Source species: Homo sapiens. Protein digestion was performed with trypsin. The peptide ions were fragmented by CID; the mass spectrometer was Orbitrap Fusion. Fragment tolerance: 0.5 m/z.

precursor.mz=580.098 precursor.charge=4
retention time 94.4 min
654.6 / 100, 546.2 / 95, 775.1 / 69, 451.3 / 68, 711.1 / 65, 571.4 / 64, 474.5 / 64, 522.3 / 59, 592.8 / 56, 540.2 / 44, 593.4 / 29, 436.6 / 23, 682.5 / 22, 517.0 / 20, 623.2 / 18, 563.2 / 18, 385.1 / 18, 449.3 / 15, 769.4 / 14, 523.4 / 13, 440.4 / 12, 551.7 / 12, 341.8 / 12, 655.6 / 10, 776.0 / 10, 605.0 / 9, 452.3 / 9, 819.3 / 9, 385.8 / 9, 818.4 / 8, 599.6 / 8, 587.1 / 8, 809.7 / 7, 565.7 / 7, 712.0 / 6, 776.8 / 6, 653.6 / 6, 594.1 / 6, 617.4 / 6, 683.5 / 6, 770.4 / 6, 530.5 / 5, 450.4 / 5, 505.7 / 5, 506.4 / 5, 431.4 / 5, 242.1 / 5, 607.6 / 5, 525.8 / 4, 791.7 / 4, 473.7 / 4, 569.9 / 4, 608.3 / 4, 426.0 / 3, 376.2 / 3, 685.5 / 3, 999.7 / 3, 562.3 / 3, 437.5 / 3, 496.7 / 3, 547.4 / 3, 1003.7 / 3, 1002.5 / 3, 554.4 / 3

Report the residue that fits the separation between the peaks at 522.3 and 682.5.
It works out to 160.2, which fits cysteine (C) with carbamidomethylation (residue mass 160.0).

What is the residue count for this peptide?
Residues: 13.

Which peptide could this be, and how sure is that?
  [TMTpro]-K[TMTpro]IEATGVIQSC[Carbamidomethyl]AK[TMTpro] (confident, 99%)

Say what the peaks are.
341.8 [y3^2] | 449.3 [y5^2] | 451.3 [y1] | 452.3 [y1 M+1] | 505.7 [y6^2] | 522.3 [y2] | 523.4 [y2 M+1] | 605.0 [b6^2] | 654.6 [b7^2] | 682.5 [y3] | 683.5 [y3 M+1] | 711.1 [b8^2] | 769.4 [y4] | 770.4 [y4 M+1] | 775.1 [b9^2]